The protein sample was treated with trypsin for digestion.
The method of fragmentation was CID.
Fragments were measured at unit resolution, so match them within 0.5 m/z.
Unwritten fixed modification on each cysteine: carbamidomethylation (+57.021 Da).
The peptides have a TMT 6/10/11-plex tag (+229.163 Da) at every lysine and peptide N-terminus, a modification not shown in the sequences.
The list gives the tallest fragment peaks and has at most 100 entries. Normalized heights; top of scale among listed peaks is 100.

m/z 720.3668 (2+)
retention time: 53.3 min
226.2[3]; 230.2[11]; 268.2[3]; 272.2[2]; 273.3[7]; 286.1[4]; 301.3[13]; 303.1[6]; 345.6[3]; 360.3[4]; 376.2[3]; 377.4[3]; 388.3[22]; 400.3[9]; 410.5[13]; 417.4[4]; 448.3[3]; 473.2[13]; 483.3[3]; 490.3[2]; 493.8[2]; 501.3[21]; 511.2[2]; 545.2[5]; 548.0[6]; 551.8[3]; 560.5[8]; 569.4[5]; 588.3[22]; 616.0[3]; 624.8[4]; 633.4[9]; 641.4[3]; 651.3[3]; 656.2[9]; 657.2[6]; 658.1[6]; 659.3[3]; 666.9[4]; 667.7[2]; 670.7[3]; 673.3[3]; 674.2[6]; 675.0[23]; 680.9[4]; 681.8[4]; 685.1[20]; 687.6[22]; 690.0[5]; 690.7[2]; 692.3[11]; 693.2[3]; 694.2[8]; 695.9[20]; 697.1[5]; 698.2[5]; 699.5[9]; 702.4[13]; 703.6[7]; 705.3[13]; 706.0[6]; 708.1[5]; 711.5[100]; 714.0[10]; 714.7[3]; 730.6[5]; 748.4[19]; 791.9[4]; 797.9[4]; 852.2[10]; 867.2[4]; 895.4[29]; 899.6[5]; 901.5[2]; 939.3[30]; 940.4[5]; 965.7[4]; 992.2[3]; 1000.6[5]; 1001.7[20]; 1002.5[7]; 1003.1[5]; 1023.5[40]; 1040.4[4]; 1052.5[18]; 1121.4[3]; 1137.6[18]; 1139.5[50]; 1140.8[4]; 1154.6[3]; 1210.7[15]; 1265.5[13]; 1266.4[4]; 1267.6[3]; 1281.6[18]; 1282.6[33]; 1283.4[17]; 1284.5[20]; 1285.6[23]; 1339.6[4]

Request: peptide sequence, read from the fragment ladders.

The precursor is at m/z 720.3668, its charge is 2+, and its neutral mass is 1438.719 Da.

y fragments, read from the C-terminus, starting with one water and one proton (19.018):
y2 303.1: +284.1 = a gap, perhaps F + H, or H + M(+15.99), or Q + R
y3 417.4: +114.3 = N
y4 545.2: +127.8 = Q
y5 692.3: +147.1 = F
y7 939.3: +247.0 = a gap, perhaps C(+57.02) + S
y8 1052.5: +113.2 = L/I
y9 1139.5: +87.0 = S
Between the last y ion and the whole peptide (MH+): 300.2 = A with the terminal +229.16

b series from the N-terminal end, starting value H+ (1.007):
b1 301.3: +300.3 = A with the terminal +229.16
b2 388.3: +87.0 = S
b3 501.3: +113.0 = L/I
b4 588.3: +87.0 = S
b5 748.4: +160.1 = C(+57.02)
b6 895.4: +147.0 = F
b7 1023.5: +128.1 = Q
b8 1137.6: +114.1 = N
b9 1265.5: +127.9 = Q
From the final b ion to the whole peptide (MH+ minus water): 156.2 = R

Peptide matched to the spectrum: ASLSCFQNQR, computed mass 1438.719 Da. The ladders do not distinguish L from I.

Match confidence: secure
Fragment matches:
* 303.1 = y2+
* 417.4 = y3+
* 545.2 = y4+
* 692.3 = y5+
* 939.3 = y7+
* 1052.5 = y8+
* 1139.5 = y9+
* 301.3 = b1+
* 388.3 = b2+
* 501.3 = b3+
* 588.3 = b4+
* 748.4 = b5+
* 895.4 = b6+
* 1023.5 = b7+
* 1137.6 = b8+
* 1265.5 = b9+
* 1121.4 = y9-H2O+
* 483.3 = b3-H2O+
* 273.3 = a1+
* 360.3 = a2+
* 473.2 = a3+
* 711.5 = p-H2O++
* 693.2 = y5+ M+1
* 940.4 = y7+ M+1
* 1266.4 = b9+ M+1